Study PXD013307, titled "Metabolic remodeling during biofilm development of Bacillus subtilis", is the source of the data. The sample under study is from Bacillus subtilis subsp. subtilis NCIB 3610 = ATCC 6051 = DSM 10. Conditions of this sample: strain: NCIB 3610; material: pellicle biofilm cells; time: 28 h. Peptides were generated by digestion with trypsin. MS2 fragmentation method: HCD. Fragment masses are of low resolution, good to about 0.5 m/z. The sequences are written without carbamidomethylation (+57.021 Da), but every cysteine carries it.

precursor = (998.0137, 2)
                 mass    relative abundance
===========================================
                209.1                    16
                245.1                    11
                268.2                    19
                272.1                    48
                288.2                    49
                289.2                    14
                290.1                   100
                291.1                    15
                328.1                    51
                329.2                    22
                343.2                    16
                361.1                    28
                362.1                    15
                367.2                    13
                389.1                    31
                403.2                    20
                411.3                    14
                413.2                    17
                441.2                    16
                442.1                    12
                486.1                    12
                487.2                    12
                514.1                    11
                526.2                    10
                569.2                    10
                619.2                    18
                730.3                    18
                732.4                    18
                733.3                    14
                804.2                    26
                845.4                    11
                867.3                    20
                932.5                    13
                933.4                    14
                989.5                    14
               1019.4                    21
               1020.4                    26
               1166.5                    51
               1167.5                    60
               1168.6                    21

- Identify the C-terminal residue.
  Arginine (R).

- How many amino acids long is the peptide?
  It has 18 residues.

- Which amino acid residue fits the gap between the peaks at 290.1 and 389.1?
  That is a gap of 99.0, so it matches valine (V) (residue mass 99.1).

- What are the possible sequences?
  SSDVPVMIFSSLITDDLR 0.99

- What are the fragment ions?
  b3	290.1
y10	1166.5
y2	288.2
b3-H2O	272.1
b4	389.1
a4	361.1
y9	1019.4
y3	403.2
y5	619.2
y6	732.4
y8	932.5
b5	486.1
y7	845.4

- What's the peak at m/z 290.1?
  That peak, m/z 290.1, is b3: the first 3 residues (SSD), charge 1+.